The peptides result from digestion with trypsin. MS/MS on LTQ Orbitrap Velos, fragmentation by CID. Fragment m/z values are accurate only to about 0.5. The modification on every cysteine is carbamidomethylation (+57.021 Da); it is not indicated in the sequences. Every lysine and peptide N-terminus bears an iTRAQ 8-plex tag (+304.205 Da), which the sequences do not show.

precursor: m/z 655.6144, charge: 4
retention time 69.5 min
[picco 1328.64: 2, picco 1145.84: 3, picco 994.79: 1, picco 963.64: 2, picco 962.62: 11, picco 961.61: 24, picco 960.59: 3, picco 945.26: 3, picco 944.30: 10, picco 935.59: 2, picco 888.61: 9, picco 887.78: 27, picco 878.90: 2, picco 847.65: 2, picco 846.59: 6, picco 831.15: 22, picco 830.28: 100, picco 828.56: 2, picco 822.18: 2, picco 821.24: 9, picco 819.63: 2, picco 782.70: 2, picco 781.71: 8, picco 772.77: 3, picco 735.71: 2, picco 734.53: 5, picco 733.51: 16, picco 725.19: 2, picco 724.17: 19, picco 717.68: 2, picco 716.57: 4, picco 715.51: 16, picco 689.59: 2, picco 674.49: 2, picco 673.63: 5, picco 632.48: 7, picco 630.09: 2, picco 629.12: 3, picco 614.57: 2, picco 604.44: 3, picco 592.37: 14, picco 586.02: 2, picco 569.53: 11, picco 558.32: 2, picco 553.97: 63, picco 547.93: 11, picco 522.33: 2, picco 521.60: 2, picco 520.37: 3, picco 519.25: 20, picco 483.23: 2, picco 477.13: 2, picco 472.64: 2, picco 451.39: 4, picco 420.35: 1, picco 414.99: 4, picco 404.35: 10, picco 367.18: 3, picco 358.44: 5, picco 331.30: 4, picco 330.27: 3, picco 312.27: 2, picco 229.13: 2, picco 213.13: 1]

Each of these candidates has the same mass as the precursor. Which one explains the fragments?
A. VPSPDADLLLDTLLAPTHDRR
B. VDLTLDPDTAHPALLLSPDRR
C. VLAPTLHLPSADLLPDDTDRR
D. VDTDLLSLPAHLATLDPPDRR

B, peptide VDLTLDPDTAHPALLLSPDRR. Matches among the b and y ions: 5 for A, 20 for B, 6 for C and 10 for D.

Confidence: 0.99
Fragment annotation:
331.30 → y2
404.35 → b1
519.25 → b2
520.37 → b2 iso1
553.97 → y15+++
569.53 → y10++
592.37 → y16+++
604.44 → a3
632.48 → b3
724.17 → y13++
733.51 → b4
734.53 → b4 iso1
821.24 → y15-H2O++
828.56 → b5-H2O
830.28 → y15++
846.59 → b5
847.65 → b5 iso1
887.78 → y16++
944.30 → y17++
961.61 → b6
962.62 → b6 iso1